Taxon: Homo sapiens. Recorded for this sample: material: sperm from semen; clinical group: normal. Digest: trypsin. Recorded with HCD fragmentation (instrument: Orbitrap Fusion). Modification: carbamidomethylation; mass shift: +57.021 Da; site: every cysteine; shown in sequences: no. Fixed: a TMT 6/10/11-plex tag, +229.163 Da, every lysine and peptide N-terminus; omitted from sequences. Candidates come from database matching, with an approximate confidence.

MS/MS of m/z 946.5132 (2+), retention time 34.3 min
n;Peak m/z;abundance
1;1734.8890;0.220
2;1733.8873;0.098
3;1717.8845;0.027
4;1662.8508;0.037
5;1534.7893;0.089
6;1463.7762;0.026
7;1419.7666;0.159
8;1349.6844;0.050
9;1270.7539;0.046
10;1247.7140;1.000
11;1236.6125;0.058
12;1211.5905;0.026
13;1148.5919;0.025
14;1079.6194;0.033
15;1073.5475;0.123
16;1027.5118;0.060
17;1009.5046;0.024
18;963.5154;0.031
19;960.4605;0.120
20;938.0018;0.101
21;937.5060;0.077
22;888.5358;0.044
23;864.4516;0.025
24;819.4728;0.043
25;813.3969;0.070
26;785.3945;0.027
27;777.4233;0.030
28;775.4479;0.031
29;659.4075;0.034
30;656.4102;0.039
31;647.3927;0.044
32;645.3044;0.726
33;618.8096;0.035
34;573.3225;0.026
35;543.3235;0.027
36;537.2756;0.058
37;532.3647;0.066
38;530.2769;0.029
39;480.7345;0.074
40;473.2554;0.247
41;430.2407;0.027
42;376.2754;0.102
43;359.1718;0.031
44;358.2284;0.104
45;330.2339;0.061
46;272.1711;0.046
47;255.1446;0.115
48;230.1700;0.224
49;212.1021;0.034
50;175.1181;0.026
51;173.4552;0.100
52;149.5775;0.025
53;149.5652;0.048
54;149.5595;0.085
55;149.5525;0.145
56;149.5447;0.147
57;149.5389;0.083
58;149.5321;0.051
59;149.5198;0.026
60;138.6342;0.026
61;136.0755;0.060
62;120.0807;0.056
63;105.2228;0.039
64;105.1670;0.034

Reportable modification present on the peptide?
None to report.

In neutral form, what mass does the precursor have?
Mass (neutral) 1891.012 Da, computed as (m/z − 1.00728) × 2.

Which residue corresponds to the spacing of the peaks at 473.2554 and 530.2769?
Delta = 57.0215; match: glycine (G) (residue mass 57.0215).

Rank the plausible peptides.
QDGDPAFLYLLSAPR - 99%

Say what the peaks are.
120.0807 → imm. F
136.0755 → imm. Y
175.1181 → y1+
230.1700 → intact tag
255.1446 → y2-NH3+
272.1711 → y2+
330.2339 → a1+
358.2284 → b1+
430.2407 → y4+
473.2554 → b2+
530.2769 → b3+
543.3235 → y5+
645.3044 → b4+
656.4102 → y6+
785.3945 → a6+
813.3969 → b6+
819.4728 → y7+
937.5060 → p-H2O++
938.0018 → p-NH3++
960.4605 → b7+
1073.5475 → b8+
1079.6194 → y9+
1236.6125 → b9+
1247.7140 → y11+
1349.6844 → b10+
1419.7666 → y13+
1534.7893 → y14+
1717.8845 → b14+

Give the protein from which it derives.
Sharpin (SHARPIN, Q9H0F6), residues 290 to 304.

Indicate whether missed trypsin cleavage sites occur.
There are none.

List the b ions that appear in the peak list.
b1, b2, b3, b4, b6, b7, b8, b9, b10 and b14.

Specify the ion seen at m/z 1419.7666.
The peak at m/z 1419.7666 belongs to y13+, i.e. the last 13 residues (GDPAFLYLLSAPR), charge 1+.